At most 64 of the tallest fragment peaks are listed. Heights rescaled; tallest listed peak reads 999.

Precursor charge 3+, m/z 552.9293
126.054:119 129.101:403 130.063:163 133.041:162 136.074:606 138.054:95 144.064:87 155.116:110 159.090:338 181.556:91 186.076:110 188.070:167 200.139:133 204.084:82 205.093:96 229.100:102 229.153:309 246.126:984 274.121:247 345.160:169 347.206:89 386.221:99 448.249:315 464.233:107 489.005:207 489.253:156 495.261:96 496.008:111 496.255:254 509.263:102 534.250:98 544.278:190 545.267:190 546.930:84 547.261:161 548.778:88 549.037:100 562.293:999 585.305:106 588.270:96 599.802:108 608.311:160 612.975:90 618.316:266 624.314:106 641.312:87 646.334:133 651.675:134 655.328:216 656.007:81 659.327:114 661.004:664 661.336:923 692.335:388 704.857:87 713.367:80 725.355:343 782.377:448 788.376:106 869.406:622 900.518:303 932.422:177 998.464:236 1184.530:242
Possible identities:
1) C(cam)LAKWESGYNTRAT [99%]
Elemental formula: C71H109N21O23S
Calculated mass: 1655.7726 Da
Bond coverage: 10 of 13
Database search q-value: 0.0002
Residues the ladder does not order: C1-L2, R12-T14
Peak assignments:
126.054 119 ?
129.101 403 ?
130.063 163 ?
133.041 162 a1+
136.074 606 Y immonium
138.054 95 ?
144.064 87 ?
155.116 110 ?
159.090 338 W immonium
181.556 91 ?
186.076 110 ?
188.070 167 ?
200.139 133 int(AK)
204.084 82 ?
205.093 96 ?
229.100 102 ?
229.153 309 ?
246.126 984 a2+
274.121 247 b2+
345.160 169 b3+
347.206 89 y3+
386.221 99 ?
448.249 315 y4+
464.233 107 ?
489.005 207 ?
489.253 156 ?
495.261 96 ?
496.008 111 ?
496.255 254 ?
509.263 102 ?
534.250 98 ?
544.278 190 y5-H2O+
545.267 190 y5-NH3+
546.930 84 precursor-H2O+++
547.261 161 precursor-NH3+++
548.778 88 ?
549.037 100 ?
562.293 999 y5+
585.305 106 ?
588.270 96 ?
599.802 108 ?
608.311 160 ?
612.975 90 ?
618.316 266 ?
624.314 106 ?
641.312 87 b5-H2O+
646.334 133 ?
651.675 134 ?
655.328 216 ?
656.007 81 ?
659.327 114 b5+
661.004 664 ?
661.336 923 ?
692.335 388 y12++
704.857 87 ?
713.367 80 ?
725.355 343 y6+
782.377 448 y7+
788.376 106 b6+
869.406 622 y8+
900.518 303 ?
932.422 177 b8+
998.464 236 y9+
1184.530 242 y10+

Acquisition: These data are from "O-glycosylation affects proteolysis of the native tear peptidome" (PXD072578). Species of origin: Homo sapiens. Experimental condition: material: tear fluid; extract: endogenous peptides (10 kDa filtrate). Peptides analyzed as is, no protease digest. MS/MS on Orbitrap Eclipse, fragmentation by HCD.